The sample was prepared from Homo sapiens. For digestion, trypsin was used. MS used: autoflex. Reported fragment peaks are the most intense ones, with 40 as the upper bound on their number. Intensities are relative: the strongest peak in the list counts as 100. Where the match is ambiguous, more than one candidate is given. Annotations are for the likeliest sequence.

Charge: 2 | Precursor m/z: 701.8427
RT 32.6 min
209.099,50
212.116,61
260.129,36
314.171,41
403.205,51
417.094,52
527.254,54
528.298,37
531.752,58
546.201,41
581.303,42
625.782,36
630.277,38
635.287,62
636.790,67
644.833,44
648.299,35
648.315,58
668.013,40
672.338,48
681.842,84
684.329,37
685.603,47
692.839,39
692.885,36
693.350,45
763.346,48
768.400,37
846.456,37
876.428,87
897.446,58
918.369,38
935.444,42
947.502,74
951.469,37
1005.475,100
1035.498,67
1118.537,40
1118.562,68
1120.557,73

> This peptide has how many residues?
11 residues in total.

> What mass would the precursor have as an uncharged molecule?
The calculation (m/z − 1.00728) × 2 returns 1401.671 Da.

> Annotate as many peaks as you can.
  635.287 y5
  763.346 y6 +Q
  876.428 y7 +I
  1005.475 y8 +E
  1118.562 y9 +L
  527.254 b4
  768.400 b6 +IQ
  897.446 b7 +E
  692.839 precursor-H2O++

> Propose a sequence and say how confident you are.
FHLEIQEEETK (firm)

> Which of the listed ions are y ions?
y5, y6, y7, y8 and y9.

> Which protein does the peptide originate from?
Vasoactive intestinal polypeptide receptor 2 (VIPR2, P41587), residues 27 to 37.

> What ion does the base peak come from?
The peak at m/z 1005.475 is y8: the last 8 residues (EIQEEETK), charge 1+.

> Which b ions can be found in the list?
b4, b6 and b7.